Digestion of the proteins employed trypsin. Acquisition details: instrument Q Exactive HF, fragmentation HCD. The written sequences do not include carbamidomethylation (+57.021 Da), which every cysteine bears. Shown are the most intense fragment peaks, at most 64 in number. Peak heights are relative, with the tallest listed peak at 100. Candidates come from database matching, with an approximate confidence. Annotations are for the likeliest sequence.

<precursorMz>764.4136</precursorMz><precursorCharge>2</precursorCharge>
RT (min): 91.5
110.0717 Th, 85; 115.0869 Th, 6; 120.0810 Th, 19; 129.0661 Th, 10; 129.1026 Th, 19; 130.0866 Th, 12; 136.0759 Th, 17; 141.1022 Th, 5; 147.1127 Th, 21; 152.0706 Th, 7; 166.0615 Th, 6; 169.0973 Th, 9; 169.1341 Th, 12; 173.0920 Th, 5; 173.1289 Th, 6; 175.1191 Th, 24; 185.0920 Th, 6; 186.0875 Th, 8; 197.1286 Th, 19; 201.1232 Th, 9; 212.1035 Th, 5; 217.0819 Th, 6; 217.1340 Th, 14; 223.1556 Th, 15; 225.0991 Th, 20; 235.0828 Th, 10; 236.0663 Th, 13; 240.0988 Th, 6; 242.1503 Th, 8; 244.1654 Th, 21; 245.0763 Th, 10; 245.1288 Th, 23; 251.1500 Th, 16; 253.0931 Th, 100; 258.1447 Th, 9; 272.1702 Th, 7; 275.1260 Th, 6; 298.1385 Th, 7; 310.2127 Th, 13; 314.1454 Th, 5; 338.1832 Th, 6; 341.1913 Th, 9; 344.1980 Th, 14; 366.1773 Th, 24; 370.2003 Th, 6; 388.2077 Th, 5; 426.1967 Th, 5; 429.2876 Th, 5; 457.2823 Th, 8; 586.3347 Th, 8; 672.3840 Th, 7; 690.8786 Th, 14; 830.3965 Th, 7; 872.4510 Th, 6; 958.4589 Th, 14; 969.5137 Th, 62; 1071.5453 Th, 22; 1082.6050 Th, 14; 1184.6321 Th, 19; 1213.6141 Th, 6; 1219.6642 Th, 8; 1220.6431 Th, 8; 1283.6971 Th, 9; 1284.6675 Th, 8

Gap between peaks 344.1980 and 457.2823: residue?
A gap of 113.0843 fits leucine or isoleucine (L/I), residue mass 113.0841.

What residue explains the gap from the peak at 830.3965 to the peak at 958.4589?
Gap 128.0624: glutamine (Q), residue mass 128.0586.

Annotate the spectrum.
  120.0810 imm. F
  129.1026 y1-H2O
  130.0866 y1-NH3
  147.1127 y1
  217.1340 a2
  244.1654 y2
  245.1288 b2
  310.2127 internal-PVL
  344.1980 b3
  429.2876 a4
  457.2823 b4
  586.3347 y5
  690.8786 y12 2+
  830.3965 y7
  958.4589 y8
  1071.5453 y9
  1184.6321 y10
  1213.6141 b10
  1283.6971 y11
  1284.6675 b11

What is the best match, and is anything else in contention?
1. FPVLLQEDRDAPK (confidence 99%)

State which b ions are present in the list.
b2, b3, b4, b10 and b11.

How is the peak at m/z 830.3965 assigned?
The m/z 830.3965 peak is y7, meaning the last 7 residues (EDRDAPK), charge 1+.

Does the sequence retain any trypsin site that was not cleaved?
The number of missed sites is 1: after R9.

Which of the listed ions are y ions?
y1, y2, y5, y7, y8, y9, y10, y11 and y12.